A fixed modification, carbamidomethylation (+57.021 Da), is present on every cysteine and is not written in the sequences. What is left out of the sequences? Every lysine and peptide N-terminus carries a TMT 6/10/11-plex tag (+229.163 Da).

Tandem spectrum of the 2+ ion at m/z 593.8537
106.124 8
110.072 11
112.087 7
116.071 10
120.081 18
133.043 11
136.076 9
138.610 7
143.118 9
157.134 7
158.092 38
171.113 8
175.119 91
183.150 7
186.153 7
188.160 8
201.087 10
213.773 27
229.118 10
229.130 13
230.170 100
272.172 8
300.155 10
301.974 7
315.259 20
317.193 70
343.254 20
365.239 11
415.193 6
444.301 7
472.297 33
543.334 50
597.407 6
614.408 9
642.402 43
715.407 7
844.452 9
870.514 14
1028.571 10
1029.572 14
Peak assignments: 175.119 -> y1 +R, 317.193 -> y3 +AA, 715.407 -> y7, 844.452 -> y8 +E, 343.254 -> b1 +I, 472.297 -> b2 +E, 543.334 -> b3 +A, 642.402 -> b4 +V, 870.514 -> b6 +LD, 158.092 -> y1-NH3, 229.130 -> y2-NH3, 415.193 -> y4-NH3, 315.259 -> a1, 444.301 -> a2, 614.408 -> a4, 143.118 -> int(AV-CO), 171.113 -> int(AV), 201.087 -> int(EA), 229.118 -> int(LD), 300.155 -> int(EAV), 112.087 -> R-NH3 immonium, 230.170 -> tag ion
Likeliest peptide: IEAVLDAAR, confident
Mods: only the fixed ones
Chemical formula: C49[13C]4H92N13[15N]O16
Monoisotopic mass: 1185.6920 Da
Mass error: +0.7 ppm
Explained intensity: 76%
Bond coverage: 6 of 8
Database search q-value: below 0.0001
Order not fixed by the main ion series: L5-D6

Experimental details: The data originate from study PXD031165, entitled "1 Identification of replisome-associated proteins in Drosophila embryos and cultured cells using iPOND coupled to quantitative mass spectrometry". The origin of the sample is Drosophila melanogaster. The protein sample was treated with trypsin for digestion. The fragments were produced by HCD.